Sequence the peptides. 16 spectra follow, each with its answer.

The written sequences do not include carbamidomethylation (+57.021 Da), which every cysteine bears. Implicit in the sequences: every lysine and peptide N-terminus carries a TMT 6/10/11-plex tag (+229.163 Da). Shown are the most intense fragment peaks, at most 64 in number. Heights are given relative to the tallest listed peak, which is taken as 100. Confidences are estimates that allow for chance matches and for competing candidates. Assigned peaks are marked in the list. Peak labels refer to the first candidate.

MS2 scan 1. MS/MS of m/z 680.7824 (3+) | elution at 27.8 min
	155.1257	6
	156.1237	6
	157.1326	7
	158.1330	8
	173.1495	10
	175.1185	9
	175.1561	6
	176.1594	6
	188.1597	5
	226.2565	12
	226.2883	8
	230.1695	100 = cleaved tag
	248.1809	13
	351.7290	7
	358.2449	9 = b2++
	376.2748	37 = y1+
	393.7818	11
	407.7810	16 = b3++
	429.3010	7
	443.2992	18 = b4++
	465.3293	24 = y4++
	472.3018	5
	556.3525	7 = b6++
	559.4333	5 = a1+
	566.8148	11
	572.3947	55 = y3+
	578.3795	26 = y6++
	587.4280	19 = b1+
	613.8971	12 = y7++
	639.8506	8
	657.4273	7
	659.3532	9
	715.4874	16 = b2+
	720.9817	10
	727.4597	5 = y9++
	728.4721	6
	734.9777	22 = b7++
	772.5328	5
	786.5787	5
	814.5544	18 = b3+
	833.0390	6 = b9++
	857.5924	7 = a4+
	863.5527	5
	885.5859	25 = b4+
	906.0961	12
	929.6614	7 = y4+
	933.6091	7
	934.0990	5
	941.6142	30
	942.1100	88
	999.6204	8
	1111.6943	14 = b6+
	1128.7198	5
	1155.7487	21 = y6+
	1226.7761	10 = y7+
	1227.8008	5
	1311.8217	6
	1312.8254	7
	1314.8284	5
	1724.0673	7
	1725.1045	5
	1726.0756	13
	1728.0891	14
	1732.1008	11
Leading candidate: KQVAPEKPVK
Probability correct: 99%
Runners-up: none
Modified residues: only the fixed ones
Intensity explained: 53%
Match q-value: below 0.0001
Protein's organism: Homo sapiens

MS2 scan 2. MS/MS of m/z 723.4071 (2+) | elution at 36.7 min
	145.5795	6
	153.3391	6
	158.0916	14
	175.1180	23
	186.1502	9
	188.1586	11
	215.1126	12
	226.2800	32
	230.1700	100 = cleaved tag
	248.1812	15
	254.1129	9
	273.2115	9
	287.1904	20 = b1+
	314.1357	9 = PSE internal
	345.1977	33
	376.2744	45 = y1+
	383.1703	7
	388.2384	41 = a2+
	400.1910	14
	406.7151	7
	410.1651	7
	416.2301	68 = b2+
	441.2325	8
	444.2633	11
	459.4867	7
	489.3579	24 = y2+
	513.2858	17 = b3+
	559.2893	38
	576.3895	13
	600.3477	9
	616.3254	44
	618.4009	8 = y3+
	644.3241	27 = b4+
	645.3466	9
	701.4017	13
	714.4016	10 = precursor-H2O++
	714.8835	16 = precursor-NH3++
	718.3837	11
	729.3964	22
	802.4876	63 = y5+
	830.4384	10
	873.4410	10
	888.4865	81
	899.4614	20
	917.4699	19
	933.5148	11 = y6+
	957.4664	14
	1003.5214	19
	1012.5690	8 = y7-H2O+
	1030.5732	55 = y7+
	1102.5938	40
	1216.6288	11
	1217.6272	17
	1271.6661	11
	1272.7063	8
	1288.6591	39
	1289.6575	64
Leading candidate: GEPMPSELK
Probability correct: 99%
Runners-up: none
Modified residues: only the fixed ones
Intensity explained: 41%
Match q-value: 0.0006
Protein's organism: Homo sapiens

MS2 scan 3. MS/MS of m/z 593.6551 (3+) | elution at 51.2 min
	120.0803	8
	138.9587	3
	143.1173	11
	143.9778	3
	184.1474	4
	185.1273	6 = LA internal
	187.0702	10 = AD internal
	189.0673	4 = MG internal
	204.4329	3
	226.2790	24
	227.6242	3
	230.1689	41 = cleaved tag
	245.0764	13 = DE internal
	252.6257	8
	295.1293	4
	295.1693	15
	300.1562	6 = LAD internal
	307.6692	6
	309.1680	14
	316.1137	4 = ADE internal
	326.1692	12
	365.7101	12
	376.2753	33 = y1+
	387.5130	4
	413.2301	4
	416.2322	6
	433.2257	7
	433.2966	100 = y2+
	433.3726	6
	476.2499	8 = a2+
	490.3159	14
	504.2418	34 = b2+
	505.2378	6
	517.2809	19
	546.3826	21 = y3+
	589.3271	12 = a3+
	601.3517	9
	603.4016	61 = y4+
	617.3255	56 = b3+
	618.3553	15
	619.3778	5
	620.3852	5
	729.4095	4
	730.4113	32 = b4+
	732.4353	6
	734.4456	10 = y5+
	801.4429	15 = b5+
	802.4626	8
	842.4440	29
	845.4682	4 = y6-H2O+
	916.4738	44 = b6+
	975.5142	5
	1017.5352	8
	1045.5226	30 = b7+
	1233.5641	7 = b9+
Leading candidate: NCILADEMGLGK
Probability correct: 99%
Runners-up: none
Modified residues: only the fixed ones
Intensity explained: 65%
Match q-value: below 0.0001

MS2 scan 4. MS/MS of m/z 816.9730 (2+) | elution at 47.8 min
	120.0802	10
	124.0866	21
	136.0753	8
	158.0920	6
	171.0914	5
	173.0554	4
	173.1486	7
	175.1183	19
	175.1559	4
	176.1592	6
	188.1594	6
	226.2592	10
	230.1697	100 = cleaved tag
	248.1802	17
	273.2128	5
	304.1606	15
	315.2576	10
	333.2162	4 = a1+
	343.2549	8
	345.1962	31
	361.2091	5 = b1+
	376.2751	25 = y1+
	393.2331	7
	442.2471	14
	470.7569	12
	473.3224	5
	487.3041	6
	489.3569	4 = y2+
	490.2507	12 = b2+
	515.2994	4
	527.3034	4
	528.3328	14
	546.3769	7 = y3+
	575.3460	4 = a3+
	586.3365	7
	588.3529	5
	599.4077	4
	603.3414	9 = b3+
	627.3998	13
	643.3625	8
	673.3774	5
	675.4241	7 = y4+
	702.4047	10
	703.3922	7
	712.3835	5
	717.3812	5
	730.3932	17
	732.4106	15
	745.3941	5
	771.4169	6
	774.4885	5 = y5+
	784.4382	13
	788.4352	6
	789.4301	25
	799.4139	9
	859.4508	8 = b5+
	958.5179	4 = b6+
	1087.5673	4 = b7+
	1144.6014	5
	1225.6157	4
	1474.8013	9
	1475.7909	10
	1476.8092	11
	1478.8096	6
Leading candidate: MELQQVEGLK
Probability correct: 99%
Runners-up: none
Modified residues: only the fixed ones
Intensity explained: 30%
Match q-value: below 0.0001
Protein's organism: Homo sapiens

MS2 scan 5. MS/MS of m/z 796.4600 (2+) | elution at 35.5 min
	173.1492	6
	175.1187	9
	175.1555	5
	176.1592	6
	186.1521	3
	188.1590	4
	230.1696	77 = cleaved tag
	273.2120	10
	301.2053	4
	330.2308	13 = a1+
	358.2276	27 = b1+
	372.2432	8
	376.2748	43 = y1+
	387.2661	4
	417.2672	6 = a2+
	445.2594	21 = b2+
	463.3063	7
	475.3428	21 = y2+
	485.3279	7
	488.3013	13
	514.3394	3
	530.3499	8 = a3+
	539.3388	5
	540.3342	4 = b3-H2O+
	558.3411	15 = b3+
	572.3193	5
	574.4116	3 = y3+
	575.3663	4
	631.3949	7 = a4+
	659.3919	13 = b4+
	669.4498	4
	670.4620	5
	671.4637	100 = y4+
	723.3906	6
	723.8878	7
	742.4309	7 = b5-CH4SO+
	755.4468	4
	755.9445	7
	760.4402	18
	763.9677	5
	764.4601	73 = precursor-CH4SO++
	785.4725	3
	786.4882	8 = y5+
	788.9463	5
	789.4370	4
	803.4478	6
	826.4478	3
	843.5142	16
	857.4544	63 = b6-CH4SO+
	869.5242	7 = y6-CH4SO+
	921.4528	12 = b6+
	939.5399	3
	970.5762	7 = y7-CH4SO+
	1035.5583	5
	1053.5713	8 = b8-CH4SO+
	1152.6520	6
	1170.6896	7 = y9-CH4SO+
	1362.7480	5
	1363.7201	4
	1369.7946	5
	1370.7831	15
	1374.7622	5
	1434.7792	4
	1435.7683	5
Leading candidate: QSLTM[Oxidation]DPVVK
Probability correct: 99%
Runners-up: none
Modified residues: oxidation on M5
Intensity explained: 69%
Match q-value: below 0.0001
Protein's organism: Homo sapiens

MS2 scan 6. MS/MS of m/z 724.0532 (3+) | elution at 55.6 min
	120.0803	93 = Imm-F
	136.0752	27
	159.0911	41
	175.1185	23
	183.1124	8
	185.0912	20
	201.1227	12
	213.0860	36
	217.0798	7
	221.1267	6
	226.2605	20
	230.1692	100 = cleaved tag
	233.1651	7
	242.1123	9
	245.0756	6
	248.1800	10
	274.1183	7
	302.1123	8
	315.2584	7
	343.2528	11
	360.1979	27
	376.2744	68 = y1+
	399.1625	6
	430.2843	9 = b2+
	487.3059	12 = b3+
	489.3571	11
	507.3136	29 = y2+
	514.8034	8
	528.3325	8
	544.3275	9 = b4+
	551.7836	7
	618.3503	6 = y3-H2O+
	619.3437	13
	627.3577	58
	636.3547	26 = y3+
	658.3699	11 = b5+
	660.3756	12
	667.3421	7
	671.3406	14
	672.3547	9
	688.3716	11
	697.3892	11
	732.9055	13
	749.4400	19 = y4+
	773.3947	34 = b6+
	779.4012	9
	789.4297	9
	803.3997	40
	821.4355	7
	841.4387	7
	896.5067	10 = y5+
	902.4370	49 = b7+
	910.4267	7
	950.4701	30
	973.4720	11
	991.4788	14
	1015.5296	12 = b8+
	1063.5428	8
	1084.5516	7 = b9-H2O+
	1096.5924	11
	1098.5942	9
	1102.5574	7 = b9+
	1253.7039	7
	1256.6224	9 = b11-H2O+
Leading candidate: SLGGNDELSATFLEMK
Probability correct: 99%
Runners-up: none
Modified residues: only the fixed ones
Intensity explained: 44%
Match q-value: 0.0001

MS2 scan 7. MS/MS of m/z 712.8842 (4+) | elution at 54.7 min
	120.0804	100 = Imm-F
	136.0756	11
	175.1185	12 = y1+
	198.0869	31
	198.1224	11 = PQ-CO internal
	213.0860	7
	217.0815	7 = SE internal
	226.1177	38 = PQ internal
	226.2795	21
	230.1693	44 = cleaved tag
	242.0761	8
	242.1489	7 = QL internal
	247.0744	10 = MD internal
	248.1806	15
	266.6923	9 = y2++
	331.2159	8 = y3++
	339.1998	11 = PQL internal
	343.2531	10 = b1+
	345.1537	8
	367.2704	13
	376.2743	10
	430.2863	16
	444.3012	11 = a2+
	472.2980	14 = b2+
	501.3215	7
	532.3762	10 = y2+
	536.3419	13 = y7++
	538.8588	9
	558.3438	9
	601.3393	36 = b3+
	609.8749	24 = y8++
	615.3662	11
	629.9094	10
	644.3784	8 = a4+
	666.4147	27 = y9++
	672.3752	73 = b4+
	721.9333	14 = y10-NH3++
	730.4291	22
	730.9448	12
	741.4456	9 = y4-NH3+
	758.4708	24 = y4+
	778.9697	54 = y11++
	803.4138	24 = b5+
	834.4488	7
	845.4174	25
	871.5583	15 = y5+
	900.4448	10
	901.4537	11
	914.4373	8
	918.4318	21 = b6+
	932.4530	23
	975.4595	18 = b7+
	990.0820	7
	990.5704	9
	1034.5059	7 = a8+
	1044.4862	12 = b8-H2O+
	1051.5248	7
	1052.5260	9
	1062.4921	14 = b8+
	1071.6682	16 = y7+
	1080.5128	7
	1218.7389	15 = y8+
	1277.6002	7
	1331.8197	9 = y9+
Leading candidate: IEEAMDGSETPQLFTVLPEKR
Probability correct: 99%
Runners-up: none
Modified residues: only the fixed ones
Intensity explained: 68%
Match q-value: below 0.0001
Protein's organism: Homo sapiens

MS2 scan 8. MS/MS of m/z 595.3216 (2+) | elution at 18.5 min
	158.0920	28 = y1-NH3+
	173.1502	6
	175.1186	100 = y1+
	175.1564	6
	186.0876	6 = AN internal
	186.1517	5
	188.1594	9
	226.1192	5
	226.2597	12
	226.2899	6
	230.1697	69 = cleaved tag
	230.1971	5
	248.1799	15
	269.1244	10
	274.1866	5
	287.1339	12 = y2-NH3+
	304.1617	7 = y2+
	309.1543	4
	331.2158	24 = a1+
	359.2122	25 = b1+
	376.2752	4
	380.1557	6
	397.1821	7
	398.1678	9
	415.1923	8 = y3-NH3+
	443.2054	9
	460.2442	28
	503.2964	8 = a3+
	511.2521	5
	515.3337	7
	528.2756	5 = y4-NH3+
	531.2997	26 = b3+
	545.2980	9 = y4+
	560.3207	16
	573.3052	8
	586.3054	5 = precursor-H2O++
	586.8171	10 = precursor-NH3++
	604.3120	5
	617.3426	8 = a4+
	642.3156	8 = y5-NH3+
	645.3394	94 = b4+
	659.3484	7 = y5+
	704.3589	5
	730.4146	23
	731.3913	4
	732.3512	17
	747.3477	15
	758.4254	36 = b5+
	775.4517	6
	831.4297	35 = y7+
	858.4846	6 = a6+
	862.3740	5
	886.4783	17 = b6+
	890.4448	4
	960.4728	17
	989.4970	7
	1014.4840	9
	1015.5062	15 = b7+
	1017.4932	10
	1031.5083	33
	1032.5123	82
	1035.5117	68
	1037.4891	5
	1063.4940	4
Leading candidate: ETANLQER
Probability correct: 99%
Runners-up: none
Modified residues: only the fixed ones
Intensity explained: 53%
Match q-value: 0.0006
Protein's organism: Homo sapiens

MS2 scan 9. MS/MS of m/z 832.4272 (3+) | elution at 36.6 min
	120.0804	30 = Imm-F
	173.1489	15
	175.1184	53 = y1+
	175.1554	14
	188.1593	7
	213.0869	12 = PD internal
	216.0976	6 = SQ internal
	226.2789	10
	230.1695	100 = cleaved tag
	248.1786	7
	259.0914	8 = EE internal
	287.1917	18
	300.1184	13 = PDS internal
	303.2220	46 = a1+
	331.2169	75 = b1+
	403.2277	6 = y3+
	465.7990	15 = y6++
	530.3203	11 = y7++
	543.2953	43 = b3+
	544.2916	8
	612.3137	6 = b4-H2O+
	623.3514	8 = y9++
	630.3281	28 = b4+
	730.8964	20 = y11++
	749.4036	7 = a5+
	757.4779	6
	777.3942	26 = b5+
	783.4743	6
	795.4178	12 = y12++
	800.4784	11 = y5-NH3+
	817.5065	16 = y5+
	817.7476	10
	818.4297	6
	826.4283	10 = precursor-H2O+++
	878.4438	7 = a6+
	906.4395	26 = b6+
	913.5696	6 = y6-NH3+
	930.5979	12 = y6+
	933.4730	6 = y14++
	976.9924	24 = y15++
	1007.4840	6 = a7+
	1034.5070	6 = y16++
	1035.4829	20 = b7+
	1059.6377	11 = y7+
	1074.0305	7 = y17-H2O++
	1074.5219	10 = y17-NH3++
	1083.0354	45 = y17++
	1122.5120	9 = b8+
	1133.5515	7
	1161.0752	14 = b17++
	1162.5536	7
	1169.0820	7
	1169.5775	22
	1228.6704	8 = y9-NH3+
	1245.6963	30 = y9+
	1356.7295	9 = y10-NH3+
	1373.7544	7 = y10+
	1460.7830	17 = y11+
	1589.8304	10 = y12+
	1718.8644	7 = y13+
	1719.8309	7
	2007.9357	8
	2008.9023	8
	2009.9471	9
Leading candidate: TPDSFEESQGEEIGKVER
Probability correct: 99%
Runners-up: none
Modified residues: only the fixed ones
Intensity explained: 83%
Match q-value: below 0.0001
Protein's organism: Homo sapiens

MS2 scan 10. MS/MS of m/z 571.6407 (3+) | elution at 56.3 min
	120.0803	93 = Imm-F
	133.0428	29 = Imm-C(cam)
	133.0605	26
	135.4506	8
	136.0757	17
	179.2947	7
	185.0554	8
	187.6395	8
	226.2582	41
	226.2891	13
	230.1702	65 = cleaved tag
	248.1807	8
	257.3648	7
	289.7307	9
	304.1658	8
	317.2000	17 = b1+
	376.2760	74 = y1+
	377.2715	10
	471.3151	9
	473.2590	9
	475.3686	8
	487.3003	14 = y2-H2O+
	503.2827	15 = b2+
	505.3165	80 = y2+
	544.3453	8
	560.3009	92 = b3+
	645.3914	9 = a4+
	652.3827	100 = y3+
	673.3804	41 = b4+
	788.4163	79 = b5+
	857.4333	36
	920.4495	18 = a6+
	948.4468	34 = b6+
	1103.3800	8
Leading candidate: SWGIDCLFEK
Probability correct: 99%
Runners-up: none
Modified residues: only the fixed ones
Intensity explained: 75%
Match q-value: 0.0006
Protein's organism: Homo sapiens

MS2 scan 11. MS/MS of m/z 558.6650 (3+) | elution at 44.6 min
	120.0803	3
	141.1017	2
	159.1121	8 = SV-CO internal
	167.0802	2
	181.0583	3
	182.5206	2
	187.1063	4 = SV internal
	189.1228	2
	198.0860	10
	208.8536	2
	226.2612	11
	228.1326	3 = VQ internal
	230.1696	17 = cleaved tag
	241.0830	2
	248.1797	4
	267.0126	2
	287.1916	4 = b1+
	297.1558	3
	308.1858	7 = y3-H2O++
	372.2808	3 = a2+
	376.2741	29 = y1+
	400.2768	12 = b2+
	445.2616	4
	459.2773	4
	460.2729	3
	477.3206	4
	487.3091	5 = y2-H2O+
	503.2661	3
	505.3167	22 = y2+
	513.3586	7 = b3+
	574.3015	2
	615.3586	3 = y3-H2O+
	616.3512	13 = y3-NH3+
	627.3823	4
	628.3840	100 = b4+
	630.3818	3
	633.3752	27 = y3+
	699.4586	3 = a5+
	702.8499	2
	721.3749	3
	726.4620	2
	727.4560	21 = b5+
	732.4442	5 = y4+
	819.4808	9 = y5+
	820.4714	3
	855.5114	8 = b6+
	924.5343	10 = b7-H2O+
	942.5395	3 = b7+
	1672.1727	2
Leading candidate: GILDVQSVQEK
Probability correct: 99%
Runners-up: none
Modified residues: only the fixed ones
Intensity explained: 79%
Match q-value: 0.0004
Protein's organism: Homo sapiens

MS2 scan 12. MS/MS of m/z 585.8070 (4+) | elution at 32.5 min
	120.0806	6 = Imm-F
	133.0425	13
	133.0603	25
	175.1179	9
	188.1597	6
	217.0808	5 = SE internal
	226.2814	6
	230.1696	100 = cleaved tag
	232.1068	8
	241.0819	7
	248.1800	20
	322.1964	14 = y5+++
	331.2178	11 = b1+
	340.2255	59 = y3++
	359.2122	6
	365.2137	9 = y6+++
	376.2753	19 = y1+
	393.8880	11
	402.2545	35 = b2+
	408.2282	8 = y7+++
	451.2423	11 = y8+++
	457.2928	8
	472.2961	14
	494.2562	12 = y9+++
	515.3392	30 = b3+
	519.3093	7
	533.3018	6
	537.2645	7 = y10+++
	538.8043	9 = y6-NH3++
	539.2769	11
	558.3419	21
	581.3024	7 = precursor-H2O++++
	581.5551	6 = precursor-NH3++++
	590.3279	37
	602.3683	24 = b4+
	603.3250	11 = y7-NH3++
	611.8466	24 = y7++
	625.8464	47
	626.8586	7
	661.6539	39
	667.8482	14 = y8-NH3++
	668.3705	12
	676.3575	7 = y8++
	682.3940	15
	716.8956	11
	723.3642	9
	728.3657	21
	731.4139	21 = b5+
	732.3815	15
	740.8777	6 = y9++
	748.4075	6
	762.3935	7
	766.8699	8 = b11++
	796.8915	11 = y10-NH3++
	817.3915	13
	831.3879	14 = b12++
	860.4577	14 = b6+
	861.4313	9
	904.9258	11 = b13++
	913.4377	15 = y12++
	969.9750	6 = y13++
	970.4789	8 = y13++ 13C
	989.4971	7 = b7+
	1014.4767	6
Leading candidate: TALSEEEEEEREFRK
Probability correct: 99%
Runners-up: none
Modified residues: only the fixed ones
Intensity explained: 56%
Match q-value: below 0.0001
Protein's organism: Homo sapiens

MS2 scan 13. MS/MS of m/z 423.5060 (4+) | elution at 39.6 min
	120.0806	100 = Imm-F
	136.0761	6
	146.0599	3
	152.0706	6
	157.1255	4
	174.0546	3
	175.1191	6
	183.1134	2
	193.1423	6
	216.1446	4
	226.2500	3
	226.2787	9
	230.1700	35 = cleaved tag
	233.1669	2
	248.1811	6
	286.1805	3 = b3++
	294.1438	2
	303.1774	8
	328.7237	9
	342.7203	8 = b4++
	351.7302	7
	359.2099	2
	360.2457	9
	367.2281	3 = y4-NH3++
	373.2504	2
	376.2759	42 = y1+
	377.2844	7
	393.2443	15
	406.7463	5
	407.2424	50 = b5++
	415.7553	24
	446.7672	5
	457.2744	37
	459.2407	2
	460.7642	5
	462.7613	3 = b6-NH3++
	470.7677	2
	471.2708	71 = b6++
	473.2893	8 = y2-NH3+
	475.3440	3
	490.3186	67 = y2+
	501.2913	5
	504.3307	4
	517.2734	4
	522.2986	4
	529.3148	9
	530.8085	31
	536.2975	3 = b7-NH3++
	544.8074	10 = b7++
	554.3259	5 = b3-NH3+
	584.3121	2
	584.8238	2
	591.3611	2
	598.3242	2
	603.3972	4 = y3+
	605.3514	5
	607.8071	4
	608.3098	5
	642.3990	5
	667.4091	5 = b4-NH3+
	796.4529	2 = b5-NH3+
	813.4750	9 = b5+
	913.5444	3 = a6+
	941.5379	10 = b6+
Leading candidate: RQGLEQFINK
Probability correct: 99%
Runners-up: none
Modified residues: only the fixed ones
Intensity explained: 60%
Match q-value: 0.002
Protein's organism: Homo sapiens

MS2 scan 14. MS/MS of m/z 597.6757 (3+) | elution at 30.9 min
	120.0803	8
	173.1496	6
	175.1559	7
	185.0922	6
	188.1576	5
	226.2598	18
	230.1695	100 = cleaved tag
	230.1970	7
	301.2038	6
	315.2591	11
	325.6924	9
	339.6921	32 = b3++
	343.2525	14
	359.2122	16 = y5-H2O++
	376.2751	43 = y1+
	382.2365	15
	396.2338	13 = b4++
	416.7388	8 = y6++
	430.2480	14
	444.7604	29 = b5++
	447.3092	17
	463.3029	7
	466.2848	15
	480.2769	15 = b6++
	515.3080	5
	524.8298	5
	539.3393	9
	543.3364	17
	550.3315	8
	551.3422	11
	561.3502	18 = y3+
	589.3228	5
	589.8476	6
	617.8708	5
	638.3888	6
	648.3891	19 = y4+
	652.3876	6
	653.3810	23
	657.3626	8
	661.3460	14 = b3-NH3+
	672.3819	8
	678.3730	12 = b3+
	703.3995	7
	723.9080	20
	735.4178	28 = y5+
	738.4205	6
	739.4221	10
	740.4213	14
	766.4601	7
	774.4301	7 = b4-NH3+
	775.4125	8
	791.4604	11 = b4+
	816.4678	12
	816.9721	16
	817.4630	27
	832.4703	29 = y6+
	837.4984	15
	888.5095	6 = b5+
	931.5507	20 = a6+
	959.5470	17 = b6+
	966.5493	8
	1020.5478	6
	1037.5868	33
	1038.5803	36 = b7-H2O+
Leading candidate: RYELPAPSSGQK
Probability correct: 99%
Runners-up: none
Modified residues: only the fixed ones
Intensity explained: 50%
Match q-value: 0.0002
Protein's organism: Homo sapiens

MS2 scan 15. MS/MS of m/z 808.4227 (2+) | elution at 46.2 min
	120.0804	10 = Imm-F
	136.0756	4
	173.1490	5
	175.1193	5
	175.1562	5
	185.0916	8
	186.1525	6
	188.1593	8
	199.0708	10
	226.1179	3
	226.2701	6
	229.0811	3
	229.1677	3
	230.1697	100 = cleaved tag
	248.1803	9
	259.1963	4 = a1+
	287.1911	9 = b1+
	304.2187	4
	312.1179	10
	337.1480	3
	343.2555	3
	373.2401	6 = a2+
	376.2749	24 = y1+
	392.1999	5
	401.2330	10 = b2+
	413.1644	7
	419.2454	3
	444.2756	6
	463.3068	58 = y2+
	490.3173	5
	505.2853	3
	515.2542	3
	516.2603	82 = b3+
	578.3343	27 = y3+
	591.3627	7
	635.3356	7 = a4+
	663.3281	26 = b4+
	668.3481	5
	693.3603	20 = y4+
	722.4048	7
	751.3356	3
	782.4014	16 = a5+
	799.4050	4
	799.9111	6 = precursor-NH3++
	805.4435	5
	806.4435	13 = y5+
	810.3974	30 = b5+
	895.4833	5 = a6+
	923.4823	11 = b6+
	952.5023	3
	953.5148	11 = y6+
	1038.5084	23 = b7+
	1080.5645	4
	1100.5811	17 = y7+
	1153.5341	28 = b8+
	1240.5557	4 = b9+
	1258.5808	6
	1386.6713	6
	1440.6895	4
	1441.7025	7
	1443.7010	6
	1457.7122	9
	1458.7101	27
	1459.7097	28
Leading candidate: GNDFFIDDSK
Probability correct: 99%
Runners-up: none
Modified residues: only the fixed ones
Intensity explained: 68%
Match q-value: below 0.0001
Protein's organism: Homo sapiens

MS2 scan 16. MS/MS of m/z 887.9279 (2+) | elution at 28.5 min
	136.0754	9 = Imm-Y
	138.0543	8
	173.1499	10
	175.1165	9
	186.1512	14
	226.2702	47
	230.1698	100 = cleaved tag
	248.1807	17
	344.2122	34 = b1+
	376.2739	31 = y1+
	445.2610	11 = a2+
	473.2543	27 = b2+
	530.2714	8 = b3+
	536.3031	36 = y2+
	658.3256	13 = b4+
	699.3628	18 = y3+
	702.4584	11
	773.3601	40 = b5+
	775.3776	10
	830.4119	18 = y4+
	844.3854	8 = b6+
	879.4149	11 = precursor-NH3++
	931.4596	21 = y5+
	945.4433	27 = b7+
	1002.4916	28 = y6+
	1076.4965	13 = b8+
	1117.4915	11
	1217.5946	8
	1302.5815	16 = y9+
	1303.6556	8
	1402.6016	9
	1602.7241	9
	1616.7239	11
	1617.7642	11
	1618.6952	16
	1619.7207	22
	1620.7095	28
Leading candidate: NEGQDATMYCK
Probability correct: 99%
Runners-up: none
Modified residues: only the fixed ones
Intensity explained: 64%
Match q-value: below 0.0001
Protein's organism: Homo sapiens

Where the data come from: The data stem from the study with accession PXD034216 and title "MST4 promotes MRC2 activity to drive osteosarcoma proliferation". Organism: Homo sapiens. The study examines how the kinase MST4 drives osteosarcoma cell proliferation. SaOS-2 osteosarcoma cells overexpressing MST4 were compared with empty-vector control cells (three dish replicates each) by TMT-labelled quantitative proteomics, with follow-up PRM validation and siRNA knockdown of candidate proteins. The sample: strain: SaOS-2; material: osteosarcoma cells; tmt mix: MST4 overexpression and empty vector control, three replicates each. Digestion: trypsin. Mass spectrometer: Orbitrap Fusion. Fragmentation method: HCD.